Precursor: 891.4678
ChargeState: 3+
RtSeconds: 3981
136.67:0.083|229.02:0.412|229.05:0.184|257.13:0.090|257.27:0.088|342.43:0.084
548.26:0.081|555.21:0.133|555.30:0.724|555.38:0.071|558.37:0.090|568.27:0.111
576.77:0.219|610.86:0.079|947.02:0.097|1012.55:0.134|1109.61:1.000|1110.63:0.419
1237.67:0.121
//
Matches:
- QPQTQQQQQGLGLQPPQQALTQAR	tentative
Precursor neutral mass: 2671.382 Da
Fragment annotation: 257.13 [internal QQ], 555.30 [y10^2+], 1012.55 [y9], 1109.61 [y10], 1237.67 [y11]

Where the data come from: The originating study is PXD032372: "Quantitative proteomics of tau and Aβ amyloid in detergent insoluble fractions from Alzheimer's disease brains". The biological material was derived from Homo sapiens. Sample details: material: frontal cortex; clinical group: Alzheimer's disease. The digesting enzyme was trypsin. Peptides were fragmented with HCD and the spectra were recorded on Orbitrap Eclipse.